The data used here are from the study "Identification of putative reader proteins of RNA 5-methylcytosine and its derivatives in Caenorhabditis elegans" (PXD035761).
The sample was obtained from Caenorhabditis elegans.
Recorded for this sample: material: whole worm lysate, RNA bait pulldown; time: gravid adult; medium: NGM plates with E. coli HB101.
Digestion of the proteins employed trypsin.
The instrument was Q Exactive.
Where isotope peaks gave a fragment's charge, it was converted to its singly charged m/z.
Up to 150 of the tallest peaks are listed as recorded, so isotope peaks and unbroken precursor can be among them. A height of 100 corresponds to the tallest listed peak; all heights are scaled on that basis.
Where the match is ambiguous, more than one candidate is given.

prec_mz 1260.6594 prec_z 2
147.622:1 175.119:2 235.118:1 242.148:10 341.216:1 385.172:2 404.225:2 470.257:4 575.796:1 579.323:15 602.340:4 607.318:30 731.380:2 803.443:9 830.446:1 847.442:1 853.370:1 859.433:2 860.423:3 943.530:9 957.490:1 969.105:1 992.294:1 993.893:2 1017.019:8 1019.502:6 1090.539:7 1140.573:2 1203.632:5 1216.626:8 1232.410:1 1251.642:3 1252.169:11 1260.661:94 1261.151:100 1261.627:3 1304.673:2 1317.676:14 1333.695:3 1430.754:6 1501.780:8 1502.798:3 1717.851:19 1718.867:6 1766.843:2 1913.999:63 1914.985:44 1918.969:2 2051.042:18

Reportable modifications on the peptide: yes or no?
No modification to report.

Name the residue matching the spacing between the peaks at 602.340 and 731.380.
The residue matching the gap of 129.040 is glutamate (E), residue mass 129.043.

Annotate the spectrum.
y(17) 1913.999
b(5) 607.318
y(15) 1717.851
y(18) 2051.042
a(5) 579.323
y(11) 1317.676
b(2) 242.148
y(7) 943.530
b(7) 803.443
y(10) 1216.626
y(18)-18^2 1017.019
y(13) 1501.780
b(10) 1090.539
b(9) 1019.502
y(15) isotope 1718.867
y(12) 1430.754
b(11) 1203.632
y(4) 602.340
b(4) 470.257
precursor-18^2 1251.642
y(5) 731.380
y(1) 175.119
y(15)^2 859.433
b(18) 1918.969
b(12) 1304.673
y(17)^2 957.490
b(3) 341.216
HP internal 235.118
y(6) 830.446

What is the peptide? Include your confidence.
1) LQVEHPVSEAITGTDLVEWQLR [99%]

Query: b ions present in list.
b2, b3, b4, b5, b7, b9, b10, b11, b12 and b18.

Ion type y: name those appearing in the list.
y1, y4, y5, y6, y7, y10, y11, y12, y13, y15, y17 and y18.